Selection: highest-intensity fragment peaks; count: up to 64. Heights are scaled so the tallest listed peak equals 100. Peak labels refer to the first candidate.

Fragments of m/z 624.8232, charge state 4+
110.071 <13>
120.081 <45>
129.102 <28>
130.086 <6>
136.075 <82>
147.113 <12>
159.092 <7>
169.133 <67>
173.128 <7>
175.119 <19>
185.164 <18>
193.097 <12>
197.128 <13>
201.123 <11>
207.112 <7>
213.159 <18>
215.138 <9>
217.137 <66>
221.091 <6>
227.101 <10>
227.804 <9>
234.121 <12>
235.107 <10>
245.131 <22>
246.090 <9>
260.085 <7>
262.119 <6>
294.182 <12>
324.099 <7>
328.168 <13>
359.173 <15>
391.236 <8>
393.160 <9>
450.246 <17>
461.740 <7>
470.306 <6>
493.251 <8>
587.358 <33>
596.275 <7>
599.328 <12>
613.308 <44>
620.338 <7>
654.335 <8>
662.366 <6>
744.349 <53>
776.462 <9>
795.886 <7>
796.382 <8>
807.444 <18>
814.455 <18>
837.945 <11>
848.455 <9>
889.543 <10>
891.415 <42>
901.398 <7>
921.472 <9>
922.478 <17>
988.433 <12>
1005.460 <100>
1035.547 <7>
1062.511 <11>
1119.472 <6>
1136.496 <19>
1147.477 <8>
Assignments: [(129.10, "y1-H2O"), (130.09, "y1-NH3"), (136.08, "immonium Y"), (147.11, "y1"), (193.10, "a2"), (221.09, "b2"), (294.18, "y5++"), (391.24, "y3"), (587.36, "y5"), (795.89, "b15++"), (796.38, "b15++ isotope"), (807.44, "y7"), (1035.55, "y9"), (1062.51, "b10")]
Sequence: GYVKDVDDGLKAAEEVGYPVMIK (90%)
Modified residues: none
Elemental formula: C112H178N26O36S
Monoisotopic mass: 2495.2618 Da
Precursor mass error: +0.8 ppm
Intensity explained: 22%
Backbone bonds with an ion: 8 of 22
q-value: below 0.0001
Protein: Acetyl-CoA carboxylase 1 (Acaca, Q5SWU9)
Location: 288-310
Organism: Mus musculus
Observed mass: 2495.264 Da
Probable co-eluting peptide: LMNFMYFQR/2 at m/z 625.30, with y1 175.12, b2 245.13, b3 359.17, y3 450.25, y4 613.31, y5 744.35, y6 891.42, y7 1005.46, y8 1136.50

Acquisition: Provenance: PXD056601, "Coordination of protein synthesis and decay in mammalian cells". Sampled organism(s): Mus musculus. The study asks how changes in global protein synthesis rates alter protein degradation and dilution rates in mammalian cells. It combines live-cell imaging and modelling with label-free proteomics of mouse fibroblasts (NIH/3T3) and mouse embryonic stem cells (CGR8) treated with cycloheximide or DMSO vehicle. Proteolytic enzyme: trypsin. Fragmentation: HCD; instrument: Orbitrap Exploris 480.